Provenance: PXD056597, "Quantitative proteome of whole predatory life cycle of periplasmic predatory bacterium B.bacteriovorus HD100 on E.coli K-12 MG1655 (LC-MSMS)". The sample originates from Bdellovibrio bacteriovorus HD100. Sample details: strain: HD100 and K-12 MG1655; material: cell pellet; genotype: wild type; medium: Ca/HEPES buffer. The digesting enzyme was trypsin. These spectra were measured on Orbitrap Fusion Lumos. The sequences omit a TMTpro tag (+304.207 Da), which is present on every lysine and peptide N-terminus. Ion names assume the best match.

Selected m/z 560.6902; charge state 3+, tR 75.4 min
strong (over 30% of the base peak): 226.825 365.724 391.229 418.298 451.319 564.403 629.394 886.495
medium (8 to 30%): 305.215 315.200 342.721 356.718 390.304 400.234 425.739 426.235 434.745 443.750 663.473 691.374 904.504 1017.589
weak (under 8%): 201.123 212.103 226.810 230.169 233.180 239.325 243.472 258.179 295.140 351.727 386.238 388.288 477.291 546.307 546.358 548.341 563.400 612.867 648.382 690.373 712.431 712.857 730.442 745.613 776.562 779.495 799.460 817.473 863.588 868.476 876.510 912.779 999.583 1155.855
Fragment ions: {"451.319": "y1+ +K", "564.403": "y2+ +L", "663.473": "y3+ +V", "776.562": "y4+ +L", "863.588": "y5+ +S", "418.298": "b1+ +L", "629.394": "b3+ +PN", "730.442": "b4+ +T", "817.473": "b5+ +S", "904.504": "b6+ +S", "1017.589": "b7+ +L", "712.431": "b4-H2O+", "799.460": "b5-H2O+", "886.495": "b6-H2O+", "999.583": "b7-H2O+", "390.304": "a1+", "876.510": "a6+", "201.123": "int(SL)", "212.103": "int(PN)", "305.215": "cleaved tag"}
Leading candidate: LPNTSSLVLK
Assignment confidence: 0.99
Modifications: only the fixed ones; Chemical formula: C64[13C]14H136N14[15N]4O21; Theoretical neutral mass: 1679.0479 Da; Matched intensity: 59%; Backbone bonds with an ion: 8 of 9; Species: Bdellovibrio bacteriovorus; Residues whose order the peaks leave open: P2-N3